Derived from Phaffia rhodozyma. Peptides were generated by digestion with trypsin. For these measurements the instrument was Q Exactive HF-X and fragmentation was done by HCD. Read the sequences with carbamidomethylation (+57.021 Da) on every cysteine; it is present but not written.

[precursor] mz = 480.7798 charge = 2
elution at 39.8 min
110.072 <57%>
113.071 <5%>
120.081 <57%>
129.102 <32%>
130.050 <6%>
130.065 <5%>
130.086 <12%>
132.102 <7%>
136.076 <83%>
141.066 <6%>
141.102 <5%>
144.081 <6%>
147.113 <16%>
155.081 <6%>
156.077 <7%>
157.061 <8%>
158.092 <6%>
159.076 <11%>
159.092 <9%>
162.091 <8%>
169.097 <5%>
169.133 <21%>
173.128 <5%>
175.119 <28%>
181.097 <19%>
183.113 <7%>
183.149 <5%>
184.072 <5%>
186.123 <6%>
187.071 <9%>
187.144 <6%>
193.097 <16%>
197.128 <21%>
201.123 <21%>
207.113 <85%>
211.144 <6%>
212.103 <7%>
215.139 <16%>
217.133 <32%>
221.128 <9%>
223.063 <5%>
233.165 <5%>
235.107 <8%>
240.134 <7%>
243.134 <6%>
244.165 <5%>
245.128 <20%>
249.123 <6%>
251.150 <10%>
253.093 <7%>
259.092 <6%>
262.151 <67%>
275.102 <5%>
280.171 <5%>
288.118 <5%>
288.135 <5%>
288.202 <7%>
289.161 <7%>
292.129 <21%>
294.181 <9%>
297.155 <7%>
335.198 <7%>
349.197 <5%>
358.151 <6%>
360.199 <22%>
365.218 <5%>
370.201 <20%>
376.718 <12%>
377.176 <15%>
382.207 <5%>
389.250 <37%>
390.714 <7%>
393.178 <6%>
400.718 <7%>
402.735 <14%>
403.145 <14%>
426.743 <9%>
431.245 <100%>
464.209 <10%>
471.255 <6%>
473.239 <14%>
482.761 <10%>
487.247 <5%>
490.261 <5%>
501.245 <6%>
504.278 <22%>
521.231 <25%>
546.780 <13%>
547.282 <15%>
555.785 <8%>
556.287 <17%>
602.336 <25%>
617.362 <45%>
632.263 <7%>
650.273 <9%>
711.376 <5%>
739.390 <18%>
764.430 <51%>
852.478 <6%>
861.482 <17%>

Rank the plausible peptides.
VPFLDK(+114.04)K
ID confidence: 99%
Also possible: none in contention

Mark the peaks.
  431.245 y6++
  120.081 immonium F
  764.430 y5
  617.362 y4
  389.250 y2
  129.102 y1-H2O
  504.278 y3
  197.128 b2
  169.133 a2
  861.482 y6
  147.113 y1
  473.239 internal-PFLD
  130.086 y1-NH3
  471.255 internal-LDK(+114.04)
  487.247 y3-NH3

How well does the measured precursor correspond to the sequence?
Calculation gives m/z 480.7793, hence an error of +1.1 ppm.

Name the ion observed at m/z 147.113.
The ion y1 accounts for m/z 147.113: the last residue (K), charge 1+.